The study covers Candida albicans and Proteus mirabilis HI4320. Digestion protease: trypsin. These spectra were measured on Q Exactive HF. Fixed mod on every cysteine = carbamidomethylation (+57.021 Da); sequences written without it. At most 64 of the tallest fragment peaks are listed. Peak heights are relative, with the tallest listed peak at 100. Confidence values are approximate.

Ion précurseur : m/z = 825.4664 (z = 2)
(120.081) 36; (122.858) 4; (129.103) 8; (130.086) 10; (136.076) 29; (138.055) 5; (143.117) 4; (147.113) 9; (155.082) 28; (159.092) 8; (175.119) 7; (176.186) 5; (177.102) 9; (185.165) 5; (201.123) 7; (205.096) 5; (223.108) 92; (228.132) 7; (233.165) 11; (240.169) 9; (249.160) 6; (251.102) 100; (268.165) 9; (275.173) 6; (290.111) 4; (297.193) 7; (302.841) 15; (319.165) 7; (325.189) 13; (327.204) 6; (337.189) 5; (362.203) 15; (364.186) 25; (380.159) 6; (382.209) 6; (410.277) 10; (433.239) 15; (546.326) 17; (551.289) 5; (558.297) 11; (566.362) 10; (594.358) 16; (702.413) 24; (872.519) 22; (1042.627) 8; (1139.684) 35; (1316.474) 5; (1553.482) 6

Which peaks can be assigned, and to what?
147.113	y1 +K
275.173	y3 +GA
362.203	y4 +S
433.239	y5 +A
546.326	y6 +I
702.413	y8 +GV
872.519	y10 +GL
1042.627	y12 +GI
1139.684	y13 +P
251.102	b2 +SY
364.186	b3 +I
129.103	y1-18
130.086	y1-17
201.123	y2-17
223.108	a2
155.082	int PG
228.132	int GIG
268.165	int PGI
325.189	int PGIG
327.204	int GLGV
120.081	Imm-F
136.076	Imm-Y

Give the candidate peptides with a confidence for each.
SYIFPGIGLGVIASGAK (99%)